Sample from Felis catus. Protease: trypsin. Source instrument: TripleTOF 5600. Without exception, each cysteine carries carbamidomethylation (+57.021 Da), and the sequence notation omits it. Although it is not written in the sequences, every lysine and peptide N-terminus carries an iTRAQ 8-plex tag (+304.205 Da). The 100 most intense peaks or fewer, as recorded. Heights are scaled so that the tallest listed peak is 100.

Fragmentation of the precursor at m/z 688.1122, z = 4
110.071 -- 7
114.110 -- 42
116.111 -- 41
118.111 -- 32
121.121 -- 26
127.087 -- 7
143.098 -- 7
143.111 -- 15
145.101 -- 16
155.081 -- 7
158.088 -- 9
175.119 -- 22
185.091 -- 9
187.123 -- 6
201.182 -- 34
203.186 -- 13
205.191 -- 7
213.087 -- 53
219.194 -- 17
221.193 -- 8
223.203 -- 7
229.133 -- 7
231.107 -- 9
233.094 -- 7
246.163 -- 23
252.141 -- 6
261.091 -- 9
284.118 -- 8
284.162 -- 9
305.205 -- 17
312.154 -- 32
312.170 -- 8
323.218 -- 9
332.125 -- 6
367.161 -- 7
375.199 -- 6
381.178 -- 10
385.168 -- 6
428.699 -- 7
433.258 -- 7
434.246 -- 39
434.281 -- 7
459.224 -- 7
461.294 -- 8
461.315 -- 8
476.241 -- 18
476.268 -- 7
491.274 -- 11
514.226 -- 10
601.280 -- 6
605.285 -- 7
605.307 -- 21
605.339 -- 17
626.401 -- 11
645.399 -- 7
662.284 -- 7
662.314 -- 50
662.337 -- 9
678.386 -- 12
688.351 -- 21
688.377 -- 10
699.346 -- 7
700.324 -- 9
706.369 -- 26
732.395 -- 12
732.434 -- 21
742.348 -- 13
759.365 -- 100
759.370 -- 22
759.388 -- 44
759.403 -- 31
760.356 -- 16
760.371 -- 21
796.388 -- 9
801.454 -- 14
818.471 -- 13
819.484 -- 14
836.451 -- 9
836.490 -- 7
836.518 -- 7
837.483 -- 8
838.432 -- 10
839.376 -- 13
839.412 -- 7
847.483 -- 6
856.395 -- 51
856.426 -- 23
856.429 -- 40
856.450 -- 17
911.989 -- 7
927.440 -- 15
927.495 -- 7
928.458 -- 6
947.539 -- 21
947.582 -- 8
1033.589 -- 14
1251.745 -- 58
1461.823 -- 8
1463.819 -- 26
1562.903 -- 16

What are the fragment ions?
y1 175.119
y3 375.199
y4 476.241
y5 605.285
y6 662.314
y7 759.365
y8 856.426
y9 927.440
b1 434.246
b2 491.274
b3 605.307
b4 706.369
b6 1251.745
b8 1463.819
b9 1562.903
b10²⁺ 847.483
b11²⁺ 911.989
y2-NH3 229.133
y4-NH3 459.224
y7-NH3 742.348
y8-NH3 839.376
b5-H2O 801.454
int(PDV) 312.154
int(MEA) 332.125
int(PPGE) 381.178
reporter 114.110
reporter 116.111
reporter 118.111
reporter 121.121

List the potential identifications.
EGNTLKPDVMEAPPGETEAR 99%